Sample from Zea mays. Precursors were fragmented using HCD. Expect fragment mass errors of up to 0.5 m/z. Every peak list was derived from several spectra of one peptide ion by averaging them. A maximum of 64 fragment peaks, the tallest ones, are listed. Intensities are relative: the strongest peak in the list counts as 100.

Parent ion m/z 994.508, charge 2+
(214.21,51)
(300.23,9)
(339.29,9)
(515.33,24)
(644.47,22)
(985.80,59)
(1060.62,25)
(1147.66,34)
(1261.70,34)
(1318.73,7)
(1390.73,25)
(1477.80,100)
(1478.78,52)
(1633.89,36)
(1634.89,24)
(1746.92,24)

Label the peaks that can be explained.
515.33 (y4+), 644.47 (y5+ +E), 1060.62 (y8+ +TWE), 1147.66 (y9+ +S), 1261.70 (y10+ +N), 1390.73 (y11+ +E), 1477.80 (y12+ +S), 1633.89 (y14+ +GV), 1746.92 (y15+ +L), 214.21 (a2+), 985.80 (parent-H2O++), 1478.78 (y12+ 13C), 1634.89 (y14+ 13C)

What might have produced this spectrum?
QILGVSENSTWEEIVQR
Certainty: 0.99

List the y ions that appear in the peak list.
y4, y5, y8, y9, y10, y11, y12, y14 and y15.

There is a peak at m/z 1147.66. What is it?
The ion observed at m/z 1147.66 is y9+. It represents the last 9 residues (STWEEIVQR), charge 1+.

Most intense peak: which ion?
m/z 1477.80 is identified as y12+, representing the last 12 residues (SENSTWEEIVQR), charge 1+.